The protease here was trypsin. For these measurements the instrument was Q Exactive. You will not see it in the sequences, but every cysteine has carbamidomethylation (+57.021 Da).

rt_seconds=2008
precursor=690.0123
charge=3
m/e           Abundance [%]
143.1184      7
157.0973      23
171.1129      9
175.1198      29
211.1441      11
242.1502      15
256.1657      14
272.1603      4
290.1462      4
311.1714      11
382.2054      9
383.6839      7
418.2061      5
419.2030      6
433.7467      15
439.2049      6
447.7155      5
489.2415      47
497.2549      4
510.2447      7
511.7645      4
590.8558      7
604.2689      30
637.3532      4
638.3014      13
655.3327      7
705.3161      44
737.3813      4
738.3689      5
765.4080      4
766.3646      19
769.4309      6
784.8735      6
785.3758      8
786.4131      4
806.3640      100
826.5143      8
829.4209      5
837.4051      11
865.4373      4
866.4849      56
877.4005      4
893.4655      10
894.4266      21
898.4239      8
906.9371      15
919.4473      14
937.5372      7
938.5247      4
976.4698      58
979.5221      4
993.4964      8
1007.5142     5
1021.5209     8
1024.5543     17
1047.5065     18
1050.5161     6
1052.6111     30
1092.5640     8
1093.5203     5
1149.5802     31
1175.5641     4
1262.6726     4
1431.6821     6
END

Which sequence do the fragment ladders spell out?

The precursor, m/z 690.0123 with charge state 3+, has neutral mass 2067.015 Da.

The y series goes from the C-terminus, and its starting value is water plus a proton (19.018):
y1 175.1198: +156.1020 = R
y2 290.1462: +115.0264 = D
y3 418.2061: +128.0599 = Q
y4 489.2415: +71.0354 = A
y5 604.2689: +115.0274 = D
y6 705.3161: +101.0472 = T
y7 806.3640: +101.0479 = T
y8 919.4473: +113.0833 = L/I
y9 976.4698: +57.0225 = G
y10 1047.5065: +71.0367 = A
y11 1175.5641: +128.0576 = Q
y? 1431.6821: +256.1180 = tentatively Q + Q
MH+ - last y ion: 636.34 = an unassigned stretch

Start at 1.007 (a proton) and follow the b series from the N-terminus:
b? 157.0973: +156.0900 = a gap consistent with R, or G + V
b? 256.1657: +99.0684 = V
b? 765.4080: +509.2423 = an unassigned stretch
b? 893.4655: +128.0575 = Q
b? 1021.5209: +128.0554 = Q
b? 1092.5640: +71.0431 = A
b? 1149.5802: +57.0162 = G
b? 1262.6726: +113.0924 = L/I

Given the precursor mass, the b ion at 256.1657 and the y ion at 1431.6821 break bonds that are 381.18 apart: an unassigned stretch
Given the precursor mass, the b ion at 765.4080 and the y ion at 1431.6821 break bonds that are 128.06 apart: a gap consistent with Q, or A + G

Result: [gap 156.0900]V[gap 381.18][gap 128.06]QQAGLTTDAQDR, incomplete where a mass is shown. Leu and Ile weigh the same, so both are written L.

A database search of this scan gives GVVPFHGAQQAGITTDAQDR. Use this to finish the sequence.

- GV: calculated 156.090, observed 156.0900
- PFH: calculated 381.180, observed 381.18
- GA: calculated 128.059, observed 128.06
The whole peptide comes to 2067.013 Da, against 2067.015 measured.

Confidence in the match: secure
Fragment annotation: 157.0973 is b2 | 175.1198 is y1 | 256.1657 is b3 | 272.1603 is internal GIT | 290.1462 is y2 | 418.2061 is y3 | 489.2415 is y4 | 510.2447 is internal PFHGA | 604.2689 is y5 | 638.3014 is internal PFHGAQ | 705.3161 is y6 | 765.4080 is b8 | 784.8735 is y15^2 | 785.3758 is y15^2 iso1 | 806.3640 is y7 | 893.4655 is b9 | 898.4239 is y17-NH3^2 | 906.9371 is y17^2 | 919.4473 is y8 | 976.4698 is y9 | 1021.5209 is b10 | 1047.5065 is y10 | 1092.5640 is b11 | 1149.5802 is b12 | 1175.5641 is y11 | 1262.6726 is b13 | 1431.6821 is y14
Probable second peptide in the scan: VAALSAPPAAGVQAR (2+, m/z 689.89): 171.1129 is b2 | 242.1502 is b3 | 769.4309 is y8 | 866.4849 is y9 | 1024.5543 is y11